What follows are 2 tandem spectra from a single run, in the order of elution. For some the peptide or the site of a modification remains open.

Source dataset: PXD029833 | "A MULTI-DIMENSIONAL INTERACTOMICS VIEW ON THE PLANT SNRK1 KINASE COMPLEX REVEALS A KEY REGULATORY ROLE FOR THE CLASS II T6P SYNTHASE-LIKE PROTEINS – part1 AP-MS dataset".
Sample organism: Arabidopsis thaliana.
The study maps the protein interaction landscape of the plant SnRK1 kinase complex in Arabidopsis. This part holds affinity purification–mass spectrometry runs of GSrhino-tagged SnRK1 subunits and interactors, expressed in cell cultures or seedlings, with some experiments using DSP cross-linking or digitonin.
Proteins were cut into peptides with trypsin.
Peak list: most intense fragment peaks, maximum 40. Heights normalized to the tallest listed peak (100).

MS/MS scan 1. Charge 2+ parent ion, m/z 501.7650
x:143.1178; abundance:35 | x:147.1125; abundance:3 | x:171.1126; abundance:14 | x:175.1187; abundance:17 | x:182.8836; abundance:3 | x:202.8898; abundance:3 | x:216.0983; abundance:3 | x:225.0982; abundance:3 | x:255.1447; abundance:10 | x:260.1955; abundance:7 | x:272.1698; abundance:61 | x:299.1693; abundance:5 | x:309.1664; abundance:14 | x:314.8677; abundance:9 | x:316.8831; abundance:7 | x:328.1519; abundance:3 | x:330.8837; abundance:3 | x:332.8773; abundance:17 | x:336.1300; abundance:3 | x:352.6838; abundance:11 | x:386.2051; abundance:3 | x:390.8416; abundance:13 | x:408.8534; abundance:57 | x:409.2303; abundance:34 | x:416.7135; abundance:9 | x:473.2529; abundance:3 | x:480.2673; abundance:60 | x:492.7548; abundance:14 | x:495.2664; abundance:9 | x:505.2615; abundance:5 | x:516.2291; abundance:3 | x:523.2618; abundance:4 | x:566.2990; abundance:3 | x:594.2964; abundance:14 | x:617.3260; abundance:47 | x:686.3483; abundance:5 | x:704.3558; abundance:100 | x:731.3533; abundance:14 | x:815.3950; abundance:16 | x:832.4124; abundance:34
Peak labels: none
Ranking: none found

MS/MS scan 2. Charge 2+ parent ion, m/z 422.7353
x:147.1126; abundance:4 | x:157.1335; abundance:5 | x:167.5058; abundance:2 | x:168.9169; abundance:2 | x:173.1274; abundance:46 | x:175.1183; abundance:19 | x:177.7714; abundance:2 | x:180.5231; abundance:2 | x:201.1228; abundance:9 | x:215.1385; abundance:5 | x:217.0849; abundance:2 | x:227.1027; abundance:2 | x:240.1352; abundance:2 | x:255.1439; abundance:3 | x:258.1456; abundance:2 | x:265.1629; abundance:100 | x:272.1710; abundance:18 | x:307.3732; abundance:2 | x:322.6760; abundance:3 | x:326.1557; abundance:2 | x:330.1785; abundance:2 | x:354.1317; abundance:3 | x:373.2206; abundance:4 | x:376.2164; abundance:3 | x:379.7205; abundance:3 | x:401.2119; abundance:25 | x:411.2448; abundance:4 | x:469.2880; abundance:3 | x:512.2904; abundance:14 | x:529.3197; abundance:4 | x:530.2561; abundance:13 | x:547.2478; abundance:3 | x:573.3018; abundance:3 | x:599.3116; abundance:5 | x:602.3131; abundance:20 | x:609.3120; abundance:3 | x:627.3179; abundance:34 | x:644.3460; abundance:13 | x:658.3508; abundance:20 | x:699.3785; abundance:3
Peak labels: y(1) at 175.1183, y(2) at 272.1710, y(4) at 529.3197, y(4)++ at 265.1629, y(5) at 644.3460, y(5)++ at 322.6760, b(2) at 201.1228, b(5) at 573.3018, y(2)-NH3 at 255.1439, y(3)-NH3 at 411.2448, y(4)-NH3 at 512.2904, y(5)-NH3 at 627.3179, a(2) at 173.1274
Ranking: {"SLDTRPR": "30%", "another sequence or form": "70%"}